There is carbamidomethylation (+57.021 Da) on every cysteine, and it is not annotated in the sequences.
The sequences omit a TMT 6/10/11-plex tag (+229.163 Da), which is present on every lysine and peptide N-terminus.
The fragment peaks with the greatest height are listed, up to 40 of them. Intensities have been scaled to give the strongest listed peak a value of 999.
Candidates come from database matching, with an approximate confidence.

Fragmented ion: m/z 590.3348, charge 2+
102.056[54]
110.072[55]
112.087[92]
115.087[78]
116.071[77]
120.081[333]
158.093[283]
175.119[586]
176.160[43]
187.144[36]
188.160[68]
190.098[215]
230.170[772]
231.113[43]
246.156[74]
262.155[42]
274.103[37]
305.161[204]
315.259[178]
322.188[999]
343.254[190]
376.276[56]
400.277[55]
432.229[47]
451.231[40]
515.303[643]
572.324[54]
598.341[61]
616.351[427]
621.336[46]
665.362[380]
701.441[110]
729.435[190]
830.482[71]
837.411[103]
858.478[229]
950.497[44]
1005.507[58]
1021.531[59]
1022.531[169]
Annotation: 175.119 (y1); 322.188 (y2); 451.231 (y3); 665.362 (y5); 837.411 (y7); 343.254 (b1); 400.277 (b2); 515.303 (b3); 616.351 (b4); 729.435 (b5); 858.478 (b6); 158.093 (y1-NH3); 305.161 (y2-NH3); 598.341 (b4-H2O); 315.259 (a1); 701.441 (a5); 830.482 (a6); 274.103 (internal GDT); 102.056 (immonium E); 112.087 (immonium R-NH3); 120.081 (immonium F); 230.170 (tag ion)
Peptide matches:
1. IGDTIEFR (prob. 99%)
Molecular formula: C50[13C]4H87N12[15N]O16
Calculated mass: 1178.6498 Da
Matched intensity: 83%
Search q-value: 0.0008
Protein's organism: Mus musculus
Observed mass: 1178.655 Da

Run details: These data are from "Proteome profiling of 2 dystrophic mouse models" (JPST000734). The biological material was derived from Mus musculus. The sample: strain: C57BL/6 background; material: tibialis anterior muscle; health: mixed: healthy and Duchenne muscular dystrophy models; multiplexed genotypes: wild type, mdx, mdx52 (3 mice each); fraction: IEF fraction 33. Proteolytic enzyme: trypsin. How were the spectra acquired? On Q Exactive, using HCD.